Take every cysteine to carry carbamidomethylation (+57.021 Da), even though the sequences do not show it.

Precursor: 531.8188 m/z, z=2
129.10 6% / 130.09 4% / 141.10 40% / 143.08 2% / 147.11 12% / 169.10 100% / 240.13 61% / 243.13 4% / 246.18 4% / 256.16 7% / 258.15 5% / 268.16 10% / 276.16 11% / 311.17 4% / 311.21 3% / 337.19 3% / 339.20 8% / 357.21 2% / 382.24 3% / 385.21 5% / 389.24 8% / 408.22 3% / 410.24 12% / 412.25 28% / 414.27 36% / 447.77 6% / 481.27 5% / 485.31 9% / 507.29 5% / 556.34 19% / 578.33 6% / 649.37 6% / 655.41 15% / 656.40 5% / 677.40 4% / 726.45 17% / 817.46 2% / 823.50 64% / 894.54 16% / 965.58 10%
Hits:
#1 PAAPAVAAPAVK: 0.99
Modifications: none; Mass error: -0.3 ppm; Explained intensity: 89%; Bond coverage: 10 of 11; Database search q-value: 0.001; Taxon: Caenorhabditis elegans
Peaks accounted for: {"y1-H2O": 129.10, "y1-NH3": 130.09, "a2": 141.10, "internal-AA": 143.08, "y1": 147.11, "b2": 169.10, "b3": 240.13, "y2": 246.18, "internal-PAV": 268.16, "internal-AAPA": 311.17, "b4": 337.19, "internal-APAV": 339.20, "b5": 408.22, "internal-PAVAA": 410.24, "y9^2": 412.25, "y4": 414.27, "y10^2": 447.77, "y5": 485.31, "b6": 507.29, "y6": 556.34, "b7": 578.33, "b8": 649.37, "y7": 655.41, "y8": 726.45, "b10": 817.46, "y9": 823.50, "y10": 894.54, "y11": 965.58}

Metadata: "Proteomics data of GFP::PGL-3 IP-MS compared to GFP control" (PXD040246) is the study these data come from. In terms of species, the sample is from Caenorhabditis elegans. Sample conditions: material: embryos; treatment: heat stress (26 °C); extract: GFP-Trap immunoprecipitation. The peptides result from digestion with trypsin. Setup: Orbitrap Exploris 480, HCD.